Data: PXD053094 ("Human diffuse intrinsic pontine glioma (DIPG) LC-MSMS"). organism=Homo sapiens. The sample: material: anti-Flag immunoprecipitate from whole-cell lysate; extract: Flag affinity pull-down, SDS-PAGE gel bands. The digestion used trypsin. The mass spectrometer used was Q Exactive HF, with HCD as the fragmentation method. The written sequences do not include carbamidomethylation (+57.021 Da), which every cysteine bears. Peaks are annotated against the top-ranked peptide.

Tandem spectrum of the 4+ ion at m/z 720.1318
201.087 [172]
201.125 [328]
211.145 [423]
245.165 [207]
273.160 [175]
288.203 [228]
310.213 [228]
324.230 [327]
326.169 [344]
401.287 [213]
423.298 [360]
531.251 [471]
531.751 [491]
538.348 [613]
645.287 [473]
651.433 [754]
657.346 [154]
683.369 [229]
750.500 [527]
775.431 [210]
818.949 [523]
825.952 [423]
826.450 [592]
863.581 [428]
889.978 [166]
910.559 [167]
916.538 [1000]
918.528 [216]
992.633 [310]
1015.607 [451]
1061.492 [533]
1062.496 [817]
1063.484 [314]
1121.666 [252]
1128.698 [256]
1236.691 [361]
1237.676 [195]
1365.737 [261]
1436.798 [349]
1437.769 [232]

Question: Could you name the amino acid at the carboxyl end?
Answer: Arginine (R)

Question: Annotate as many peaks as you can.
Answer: {"288.20": "y2", "326.17": "internal PLD", "401.29": "y3", "538.35": "y4", "645.29": "b5", "651.43": "y5", "683.37": "y11(2+)", "750.50": "y6", "775.43": "y13(2+)", "818.95": "y14(2+)", "863.58": "y7", "992.63": "y8", "1121.67": "y9", "1236.69": "y10", "1365.74": "y11"}

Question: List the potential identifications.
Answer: WDTLEPLDTGLSLAEDEELVLHLLR (99%)

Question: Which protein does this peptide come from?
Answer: Probable ATP-dependent RNA helicase DDX10 (DDX10, Q13206), residues 848 to 872.

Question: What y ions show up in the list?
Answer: y2, y3, y4, y5, y6, y7, y8, y9, y10, y11, y13 and y14.